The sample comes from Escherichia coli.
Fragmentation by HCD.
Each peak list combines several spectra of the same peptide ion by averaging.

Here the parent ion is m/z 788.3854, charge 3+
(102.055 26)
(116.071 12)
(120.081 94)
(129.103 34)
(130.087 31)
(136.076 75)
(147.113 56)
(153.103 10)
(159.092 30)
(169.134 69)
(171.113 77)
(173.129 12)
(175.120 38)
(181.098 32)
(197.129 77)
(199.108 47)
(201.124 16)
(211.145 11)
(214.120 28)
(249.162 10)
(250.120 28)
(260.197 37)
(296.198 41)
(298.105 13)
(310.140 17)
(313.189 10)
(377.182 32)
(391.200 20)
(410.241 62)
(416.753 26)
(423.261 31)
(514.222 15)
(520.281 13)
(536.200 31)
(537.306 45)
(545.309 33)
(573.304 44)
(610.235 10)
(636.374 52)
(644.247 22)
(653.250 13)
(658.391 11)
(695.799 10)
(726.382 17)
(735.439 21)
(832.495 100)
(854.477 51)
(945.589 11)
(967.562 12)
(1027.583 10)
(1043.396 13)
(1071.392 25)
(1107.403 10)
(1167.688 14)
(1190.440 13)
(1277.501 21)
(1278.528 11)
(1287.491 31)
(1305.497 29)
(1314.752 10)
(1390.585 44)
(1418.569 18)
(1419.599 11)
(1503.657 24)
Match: PTEGEYNEEFSLLPVVNYLK with a sodium ion in place of a proton (+21.982 Da); the site is not settled
Match confidence: very high
Protein match: Phosphoglycerate kinase (pgk, P0A799); Location: 63-82
Interpreted peaks: 102.055 imm. E, 120.081 imm. F, 129.103 y1-H2O, 130.087 y1-NH3, 136.076 imm. Y, 147.113 y1, 169.134 PV-CO internal, 171.113 a2, 173.129 SL-CO internal, 181.098 b2-H2O, 197.129 PV internal, 199.108 b2, 201.124 SL internal, 211.145 LP internal, 214.120 VN internal, 260.197 y2, 296.198 PVV internal, 310.140 b3-H2O, 313.189 VVN internal, 377.182 VNY internal, 391.200 NYL internal, 410.241 PVVN internal, 416.753 y7^2, 423.261 y3, 514.222 b5, 520.281 y4-NH3, 537.306 y4, 573.304 PVVNY internal, 636.374 y5, 735.439 y6, 832.495 y7, 945.589 y8, 1043.396 a9, 1071.392 b9, 1277.501 a11, 1287.491 b11-H2O, 1305.497 b11, 1390.585 a12, 1418.569 b12